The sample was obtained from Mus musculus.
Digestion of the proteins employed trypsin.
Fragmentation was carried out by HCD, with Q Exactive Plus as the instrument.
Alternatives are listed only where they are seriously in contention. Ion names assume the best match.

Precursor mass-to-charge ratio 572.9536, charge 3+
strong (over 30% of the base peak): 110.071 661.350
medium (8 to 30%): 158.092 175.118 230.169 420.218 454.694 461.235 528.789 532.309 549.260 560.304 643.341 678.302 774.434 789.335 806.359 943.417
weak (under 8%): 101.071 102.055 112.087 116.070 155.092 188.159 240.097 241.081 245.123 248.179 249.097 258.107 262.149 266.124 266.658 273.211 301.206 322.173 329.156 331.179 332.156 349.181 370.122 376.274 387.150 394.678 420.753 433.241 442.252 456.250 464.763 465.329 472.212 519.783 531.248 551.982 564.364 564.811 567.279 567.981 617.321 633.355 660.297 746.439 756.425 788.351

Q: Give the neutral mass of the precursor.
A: From (m/z − 1.00728) × 3 we get 1715.839 Da.

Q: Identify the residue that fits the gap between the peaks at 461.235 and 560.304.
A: Gap of 99.069 observed, consistent with residue mass 99.068 for valine (V).

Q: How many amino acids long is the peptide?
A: Residues: 13.

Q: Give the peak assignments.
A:
m/z 175.118: y1
m/z 262.149: y2
m/z 349.181: y3
m/z 420.218: y4
m/z 549.260: y5
m/z 678.302: y6
m/z 806.359: y7
m/z 943.417: y8
m/z 472.212: y8²⁺
m/z 301.206: b1
m/z 461.235: b2
m/z 560.304: b3
m/z 661.350: b4
m/z 774.434: b5
m/z 456.250: b6²⁺
m/z 158.092: y1-NH3
m/z 245.123: y2-NH3
m/z 332.156: y3-NH3
m/z 531.248: y5-H2O
m/z 660.297: y6-H2O
m/z 788.351: y7-H2O
m/z 789.335: y7-NH3
m/z 394.678: y7-H2O²⁺
m/z 643.341: b4-H2O
m/z 756.425: b5-H2O
m/z 273.211: a1
m/z 433.241: a2
m/z 532.309: a3
m/z 633.355: a4
m/z 746.439: a5
m/z 567.279: precursor-NH3³⁺
m/z 240.097: internal-QE-H2O
m/z 258.107: internal-QE
m/z 266.124: internal-HQ
m/z 387.150: internal-QEE
m/z 101.071: imm. Q
m/z 102.055: imm. E
m/z 110.071: imm. H
m/z 112.087: imm. R-NH3
m/z 230.169: tag ion

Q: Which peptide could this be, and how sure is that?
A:
#1 [TMT6plex]-AC[Carbamidomethyl]VTLHQEEASSR, probability 0.99

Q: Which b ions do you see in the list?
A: b1, b2, b3, b4, b5 and b6.

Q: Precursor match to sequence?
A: Theoretical m/z 572.9561; mass error -4.3 ppm.